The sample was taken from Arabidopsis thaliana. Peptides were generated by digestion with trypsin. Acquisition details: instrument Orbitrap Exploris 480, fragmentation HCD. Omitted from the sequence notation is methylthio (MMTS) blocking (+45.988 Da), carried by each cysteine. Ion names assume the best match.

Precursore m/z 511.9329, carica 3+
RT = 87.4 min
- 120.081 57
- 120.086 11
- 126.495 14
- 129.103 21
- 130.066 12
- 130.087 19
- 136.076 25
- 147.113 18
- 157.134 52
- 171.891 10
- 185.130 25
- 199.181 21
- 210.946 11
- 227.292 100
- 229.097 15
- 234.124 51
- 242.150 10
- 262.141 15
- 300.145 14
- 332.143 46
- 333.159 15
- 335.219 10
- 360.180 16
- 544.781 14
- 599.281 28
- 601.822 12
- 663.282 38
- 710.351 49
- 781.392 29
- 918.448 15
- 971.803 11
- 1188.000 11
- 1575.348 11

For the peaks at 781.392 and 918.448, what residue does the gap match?
Gap 137.056: histidine (H), residue mass 137.059.

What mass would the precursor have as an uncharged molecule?
1532.777 Da, obtained as 3 × (m/z − 1.00728).

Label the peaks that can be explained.
| m/z | ion |
|---|---|
| 120.081 | Imm-F |
| 129.103 | y1-H2O |
| 130.087 | y1-NH3 |
| 147.113 | y1 |
| 234.124 | a2 |
| 242.150 | int. ALG |
| 262.141 | y2 |
| 333.159 | b3 |
| 544.781 | y10²⁺ |
| 710.351 | y6 |
| 781.392 | y7 |
| 918.448 | y8 |

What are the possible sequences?
NFALGLHAPGFFDK - confident, 99%